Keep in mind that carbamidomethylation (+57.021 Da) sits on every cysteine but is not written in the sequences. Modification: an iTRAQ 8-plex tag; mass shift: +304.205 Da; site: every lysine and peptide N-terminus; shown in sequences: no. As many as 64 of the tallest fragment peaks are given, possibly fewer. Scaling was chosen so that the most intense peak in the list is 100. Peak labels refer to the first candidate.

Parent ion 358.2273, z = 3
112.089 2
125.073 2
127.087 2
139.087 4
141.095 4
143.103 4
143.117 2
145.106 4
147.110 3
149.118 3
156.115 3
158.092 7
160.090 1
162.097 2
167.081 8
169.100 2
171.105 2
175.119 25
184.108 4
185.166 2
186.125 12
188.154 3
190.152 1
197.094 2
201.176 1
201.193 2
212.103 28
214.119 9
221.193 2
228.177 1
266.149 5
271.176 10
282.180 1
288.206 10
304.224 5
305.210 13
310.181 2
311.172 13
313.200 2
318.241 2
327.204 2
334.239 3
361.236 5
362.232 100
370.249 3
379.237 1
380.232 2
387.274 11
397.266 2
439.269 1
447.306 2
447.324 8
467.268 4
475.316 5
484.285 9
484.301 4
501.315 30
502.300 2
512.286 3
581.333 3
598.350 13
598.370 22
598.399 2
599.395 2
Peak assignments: 175.119 = y1+, 288.206 = y2+, 387.274 = y3+, 501.315 = y4+, 598.370 = y5+, 362.232 = b1+, 475.316 = b2+, 158.092 = y1-NH3+, 271.176 = y2-NH3+, 370.249 = y3-NH3+, 484.285 = y4-NH3+, 581.333 = y5-NH3+, 334.239 = a1+, 447.324 = a2+, 184.108 = internal PN-CO, 186.125 = internal NV-CO, 212.103 = internal PN, 214.119 = internal NV, 311.172 = internal PNV, 327.204 = internal NVL
Hits:
1. GIPNVLR 0.85
2. GLPNVLR 0.15
These differ only by I and L, which have the same mass.
Mods: only the fixed ones | Monoisotopic mass: 1071.6707 Da | Mass error: -9.9 ppm | Explained intensity: 70% | Bond coverage: 6 of 6 | Measured neutral mass: 1071.660 Da

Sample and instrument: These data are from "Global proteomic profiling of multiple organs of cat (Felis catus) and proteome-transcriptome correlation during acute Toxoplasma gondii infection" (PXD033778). The origin of the sample is Felis catus. Conditions of this sample: time: 7 days post-infection. Protease: trypsin. Instrument of acquisition: TripleTOF 5600.